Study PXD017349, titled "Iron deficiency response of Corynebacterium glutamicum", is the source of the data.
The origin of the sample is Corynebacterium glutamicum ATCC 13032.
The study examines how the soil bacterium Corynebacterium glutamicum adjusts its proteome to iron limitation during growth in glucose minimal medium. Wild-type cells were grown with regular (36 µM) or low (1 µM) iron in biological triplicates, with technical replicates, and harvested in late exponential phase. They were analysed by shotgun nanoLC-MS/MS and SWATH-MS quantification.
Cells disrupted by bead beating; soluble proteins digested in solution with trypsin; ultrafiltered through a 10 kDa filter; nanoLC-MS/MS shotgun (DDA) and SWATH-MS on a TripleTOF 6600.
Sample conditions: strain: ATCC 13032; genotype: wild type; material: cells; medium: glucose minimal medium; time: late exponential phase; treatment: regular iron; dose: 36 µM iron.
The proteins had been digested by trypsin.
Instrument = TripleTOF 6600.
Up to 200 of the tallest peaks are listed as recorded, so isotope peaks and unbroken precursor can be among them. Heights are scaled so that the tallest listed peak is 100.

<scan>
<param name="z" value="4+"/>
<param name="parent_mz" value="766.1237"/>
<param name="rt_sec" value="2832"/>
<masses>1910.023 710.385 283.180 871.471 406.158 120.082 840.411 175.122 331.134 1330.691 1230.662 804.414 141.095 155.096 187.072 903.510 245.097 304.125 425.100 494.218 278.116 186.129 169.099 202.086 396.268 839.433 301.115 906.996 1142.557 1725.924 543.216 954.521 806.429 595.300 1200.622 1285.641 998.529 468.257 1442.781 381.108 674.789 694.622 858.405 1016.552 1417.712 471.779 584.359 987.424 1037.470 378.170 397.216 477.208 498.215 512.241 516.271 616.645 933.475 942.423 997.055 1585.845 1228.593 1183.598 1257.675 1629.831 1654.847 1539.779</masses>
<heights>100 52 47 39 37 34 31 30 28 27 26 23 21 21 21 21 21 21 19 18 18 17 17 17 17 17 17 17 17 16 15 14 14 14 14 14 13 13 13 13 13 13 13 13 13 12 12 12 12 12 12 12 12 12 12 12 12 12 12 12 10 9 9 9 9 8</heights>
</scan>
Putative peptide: INGEDAGSNFM[+15.9949]PAPGKITSYREPQGPGVR (very likely, 90%)
PTMs: oxidation on M11
Theoretical neutral mass: 3060.4723 Da
Precursor error: -2.2 ppm
Bonds covered: 7 of 28
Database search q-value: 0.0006
Source protein: Biotin-dependent acyl-coenzyme A carboxylase alpha3 subunit (Cgl0700, Q79VI2)
Location: 344-372
Observed mass: 3060.466 Da
Order not shown by the fragments: I1-M11, P14-I17, T18-R21, P23-V28
Peak labels: 175.122: y1 +R, 710.385: y7, 839.433: y8 +E, 871.471: y16++, 906.996: y17++ +A, 1910.023: y18 +P, 858.405: b17++, 468.257: y5-NH3, 1228.593: y11-NH3, 987.424: b10-H2O, 301.115: internal-NGE, 120.082: imm. F